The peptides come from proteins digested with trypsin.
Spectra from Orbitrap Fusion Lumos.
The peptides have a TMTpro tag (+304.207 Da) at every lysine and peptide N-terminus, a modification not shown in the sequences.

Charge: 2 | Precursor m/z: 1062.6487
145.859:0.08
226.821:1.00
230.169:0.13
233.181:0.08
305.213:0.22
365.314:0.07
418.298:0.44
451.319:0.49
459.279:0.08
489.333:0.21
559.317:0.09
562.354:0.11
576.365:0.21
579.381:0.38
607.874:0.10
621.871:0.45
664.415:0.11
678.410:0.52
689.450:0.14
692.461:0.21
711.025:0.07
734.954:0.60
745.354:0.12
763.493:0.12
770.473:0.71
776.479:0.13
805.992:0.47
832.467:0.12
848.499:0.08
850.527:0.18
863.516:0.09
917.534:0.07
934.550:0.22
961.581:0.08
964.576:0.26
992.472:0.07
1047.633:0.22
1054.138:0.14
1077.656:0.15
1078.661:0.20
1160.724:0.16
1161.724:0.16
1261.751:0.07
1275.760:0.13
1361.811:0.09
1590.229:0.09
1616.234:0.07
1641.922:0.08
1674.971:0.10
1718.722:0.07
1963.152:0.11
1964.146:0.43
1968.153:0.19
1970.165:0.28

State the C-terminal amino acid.
The residue is lysine (K).

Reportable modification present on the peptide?
No, none to report.

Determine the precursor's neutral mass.
In daltons, 2123.283, from (m/z − 1.00728) × 2.

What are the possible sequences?
LASLSSALLNSALQK, 0.99

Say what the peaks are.
y1+	451.32
y2+	579.38
y3+	692.46
y4+	763.49
y5+	850.53
y6+	964.58
y7+	1077.66
b1+	418.30
b2+	489.33
b3+	576.37
b4+	689.45
b5+	776.48
b6+	863.52
b7+	934.55
b8+	1047.63
b9+	1160.72
b11+	1361.81
y2-NH3+	562.35
p-NH3++	1054.14
whole tag	305.21
b9+ M+1	1161.72

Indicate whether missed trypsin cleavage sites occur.
No, none.

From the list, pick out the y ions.
y1, y2, y3, y4, y5, y6 and y7.

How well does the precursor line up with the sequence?
The deviation from the calculated m/z of 1062.6478 is +0.8 ppm.